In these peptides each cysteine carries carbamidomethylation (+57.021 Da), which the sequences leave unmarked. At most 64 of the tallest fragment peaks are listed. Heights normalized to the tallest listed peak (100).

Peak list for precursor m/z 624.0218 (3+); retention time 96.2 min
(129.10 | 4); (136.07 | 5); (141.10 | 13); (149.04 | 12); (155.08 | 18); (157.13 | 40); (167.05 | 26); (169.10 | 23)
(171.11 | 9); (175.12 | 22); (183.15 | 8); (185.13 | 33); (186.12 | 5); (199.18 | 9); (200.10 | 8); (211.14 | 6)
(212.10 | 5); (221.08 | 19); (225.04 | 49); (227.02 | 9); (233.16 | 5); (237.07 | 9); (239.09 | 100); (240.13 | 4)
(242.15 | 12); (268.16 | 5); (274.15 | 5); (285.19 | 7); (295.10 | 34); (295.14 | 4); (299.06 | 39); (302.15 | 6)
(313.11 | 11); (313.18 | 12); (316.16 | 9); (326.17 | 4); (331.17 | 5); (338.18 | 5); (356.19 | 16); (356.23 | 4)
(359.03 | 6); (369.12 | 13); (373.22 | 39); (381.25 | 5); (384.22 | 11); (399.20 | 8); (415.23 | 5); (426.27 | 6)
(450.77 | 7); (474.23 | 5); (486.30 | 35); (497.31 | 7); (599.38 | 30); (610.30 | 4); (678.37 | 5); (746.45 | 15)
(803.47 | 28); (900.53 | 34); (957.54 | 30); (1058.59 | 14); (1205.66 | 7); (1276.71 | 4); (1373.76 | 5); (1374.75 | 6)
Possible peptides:
1. ALIGAAPAFTGPGFLLPTR, probability 99%
PTMs: none
Formula: C89H140N22O22
Precursor mass error: -4.1 ppm
Share of listed intensity explained: 46%
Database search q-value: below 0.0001
Taxon: Nitrospira moscoviensis
Neutral mass: 1869.044 Da
Fragment assignments: 157.13 = a2, 175.12 = y1, 185.13 = b2, 200.10 = int. GAA, 212.10 = int. GPG, 240.13 = int. AAP, 242.15 = int. IGA, 302.15 = int. PGF, 313.18 = int. IGAA, 316.16 = int. PAF, 356.19 = y3-NH3, 373.22 = y3, 415.23 = int. PGFL, 426.27 = b5, 450.77 = y8++, 474.23 = int. PAFTG, 486.30 = y4, 497.31 = b6, 599.38 = y5, 678.37 = y13-H2O++, 746.45 = y6, 803.47 = y7, 900.53 = y8, 957.54 = y9, 1058.59 = y10, 1205.66 = y11, 1276.71 = y12, 1373.76 = y13

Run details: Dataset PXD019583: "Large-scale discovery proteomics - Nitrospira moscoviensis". Derived from Nitrospira moscoviensis. Conditions of this sample: run type: fraction series; strain: M-1; genome: NZ_CP011801.1; material: cells; medium: NOB mineral salts medium with nitrite; setting: membrane bioreactor, steady state; extract: soluble protein fraction, high pH reversed-phase fractionated; fraction: high pH fraction 8. Enzyme used for proteolysis: trypsin. Instrument of acquisition: Q Exactive.